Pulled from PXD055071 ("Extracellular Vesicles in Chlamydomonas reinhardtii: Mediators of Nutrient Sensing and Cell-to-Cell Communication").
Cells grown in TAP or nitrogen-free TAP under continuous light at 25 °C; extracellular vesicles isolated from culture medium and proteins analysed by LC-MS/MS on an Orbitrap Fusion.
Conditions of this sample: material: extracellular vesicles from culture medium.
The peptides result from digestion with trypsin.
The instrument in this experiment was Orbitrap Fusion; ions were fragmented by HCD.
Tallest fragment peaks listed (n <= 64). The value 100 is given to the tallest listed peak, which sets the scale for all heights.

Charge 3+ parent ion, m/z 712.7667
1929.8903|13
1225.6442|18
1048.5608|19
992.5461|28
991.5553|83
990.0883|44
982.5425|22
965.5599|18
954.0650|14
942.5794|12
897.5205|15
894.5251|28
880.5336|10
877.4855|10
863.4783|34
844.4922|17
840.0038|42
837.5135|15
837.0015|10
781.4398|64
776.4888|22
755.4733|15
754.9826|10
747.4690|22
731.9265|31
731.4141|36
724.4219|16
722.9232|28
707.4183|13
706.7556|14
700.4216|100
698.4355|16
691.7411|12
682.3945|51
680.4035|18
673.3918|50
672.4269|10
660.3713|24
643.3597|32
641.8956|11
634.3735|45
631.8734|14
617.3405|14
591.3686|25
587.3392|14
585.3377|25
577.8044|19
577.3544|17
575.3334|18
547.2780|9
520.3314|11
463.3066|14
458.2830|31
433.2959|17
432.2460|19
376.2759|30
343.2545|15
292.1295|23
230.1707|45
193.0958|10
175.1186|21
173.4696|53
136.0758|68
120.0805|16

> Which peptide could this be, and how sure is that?
[TMT6plex]-LN[Deamidated]GQPLELVK[TMT6plex]PEALR (secure, 99%)

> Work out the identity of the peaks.
* 175.1186 = y1
* 585.3377 = y5
* 942.5794 = y6
* 747.4690 = y11²⁺
* 840.0038 = y13²⁺
* 897.5205 = y14²⁺
* 343.2545 = b1
* 458.2830 = b2
* 643.3597 = b4
* 982.5425 = b7
* 776.4888 = b10²⁺
* 880.5336 = b12-H2O²⁺
* 706.7556 = prec-H2O³⁺
* 230.1707 = intact tag

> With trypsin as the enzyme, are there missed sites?
No missed sites.